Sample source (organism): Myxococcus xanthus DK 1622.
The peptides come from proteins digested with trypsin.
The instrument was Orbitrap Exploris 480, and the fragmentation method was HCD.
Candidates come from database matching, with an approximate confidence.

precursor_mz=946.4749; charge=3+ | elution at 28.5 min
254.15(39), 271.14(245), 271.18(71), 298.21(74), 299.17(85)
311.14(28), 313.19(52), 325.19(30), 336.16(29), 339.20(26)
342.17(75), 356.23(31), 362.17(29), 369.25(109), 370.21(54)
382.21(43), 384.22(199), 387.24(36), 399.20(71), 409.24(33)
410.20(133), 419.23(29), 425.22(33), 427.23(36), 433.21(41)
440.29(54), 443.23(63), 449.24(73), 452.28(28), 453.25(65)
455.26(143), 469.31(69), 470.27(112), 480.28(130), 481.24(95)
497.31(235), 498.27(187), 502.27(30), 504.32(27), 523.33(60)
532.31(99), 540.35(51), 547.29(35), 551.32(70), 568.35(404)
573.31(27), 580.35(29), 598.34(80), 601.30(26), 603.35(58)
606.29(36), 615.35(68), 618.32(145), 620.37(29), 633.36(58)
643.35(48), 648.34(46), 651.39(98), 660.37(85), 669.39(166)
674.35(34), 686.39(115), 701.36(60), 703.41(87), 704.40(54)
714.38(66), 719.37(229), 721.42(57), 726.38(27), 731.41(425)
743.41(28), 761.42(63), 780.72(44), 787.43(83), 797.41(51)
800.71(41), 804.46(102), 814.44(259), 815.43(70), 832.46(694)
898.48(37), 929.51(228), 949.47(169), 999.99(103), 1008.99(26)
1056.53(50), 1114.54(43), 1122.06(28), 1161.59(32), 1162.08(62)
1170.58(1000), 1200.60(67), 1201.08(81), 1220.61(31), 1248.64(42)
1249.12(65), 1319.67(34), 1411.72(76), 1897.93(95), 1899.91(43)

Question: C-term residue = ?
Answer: Arginine, written R.

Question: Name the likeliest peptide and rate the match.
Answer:
1) AQAAGVPMITPSSTNPTVTDKGDYIFR (confidence 0.99)

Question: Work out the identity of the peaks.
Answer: [(598.34, "y4"), (898.48, "y7"), (1114.54, "y9"), (1411.72, "y12"), (1897.93, "y17"), (949.47, "y17^2+"), (999.99, "y18^2+"), (1056.53, "y19^2+"), (1122.06, "y20^2+"), (1170.58, "y21^2+"), (1248.64, "y23^2+"), (1319.67, "y25^2+"), (271.14, "b3"), (342.17, "b4"), (399.20, "b5"), (498.27, "b6"), (1161.59, "y21-H2O^2+"), (1162.08, "y21-NH3^2+"), (481.24, "b6-NH3"), (470.27, "a6"), (254.15, "int. GVP"), (299.17, "int. AAGV"), (325.19, "int. AGVP"), (443.23, "int. PMIT")]